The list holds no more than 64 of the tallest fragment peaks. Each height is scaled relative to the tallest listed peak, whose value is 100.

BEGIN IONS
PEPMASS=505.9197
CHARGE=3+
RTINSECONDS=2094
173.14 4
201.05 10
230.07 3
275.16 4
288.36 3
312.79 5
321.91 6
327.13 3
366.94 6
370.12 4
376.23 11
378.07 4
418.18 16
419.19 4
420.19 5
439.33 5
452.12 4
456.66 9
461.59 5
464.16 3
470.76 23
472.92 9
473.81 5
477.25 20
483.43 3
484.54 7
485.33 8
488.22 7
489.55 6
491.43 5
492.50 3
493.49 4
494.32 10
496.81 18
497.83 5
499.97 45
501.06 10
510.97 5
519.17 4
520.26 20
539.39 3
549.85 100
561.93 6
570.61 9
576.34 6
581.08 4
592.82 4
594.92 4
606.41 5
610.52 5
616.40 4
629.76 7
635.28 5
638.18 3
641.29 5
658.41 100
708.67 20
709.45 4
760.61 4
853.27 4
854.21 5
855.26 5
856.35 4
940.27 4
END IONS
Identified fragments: 173.14 (a2); 201.05 (b2); 230.07 (a3); 376.23 (y1); 418.18 (b4); 419.19 (b4 iso1); 472.92 (y10+++); 499.97 (prec-H2O+++); 549.85 (y7++); 570.61 (b10++); 629.76 (y8++); 658.41 (y9++); 708.67 (y10++)
Candidates, best first:
#1 VTGC(cam)PPFDEHK(tmt) (99%)
PTMs: carbamidomethylation on C4 and a TMT 6/10/11-plex tag on K11; Formula: C64[13C]4H103N16[15N]O20S; Calculated mass: 1514.7391 Da; Precursor mass error: -1.2 ppm; Share of listed intensity explained: 52%; Backbone bonds with an ion: 5 of 10; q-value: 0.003; Protein: von Willebrand factor (VWF, P04275); Species: Homo sapiens; Observed mass: 1514.737 Da; Residues the ladder does not order: P5-H10

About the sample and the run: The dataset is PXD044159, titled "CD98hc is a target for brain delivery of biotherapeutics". The sample analysed here came from Homo sapiens. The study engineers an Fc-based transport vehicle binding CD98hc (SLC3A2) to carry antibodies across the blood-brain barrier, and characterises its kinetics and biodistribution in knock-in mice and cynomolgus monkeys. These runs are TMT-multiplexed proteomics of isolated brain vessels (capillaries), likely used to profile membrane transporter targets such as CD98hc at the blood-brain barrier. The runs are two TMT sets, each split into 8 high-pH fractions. Cleaved with trypsin. Recorded with CID fragmentation (instrument: Orbitrap Fusion). The fragment scans are low resolution (about ±0.5 m/z).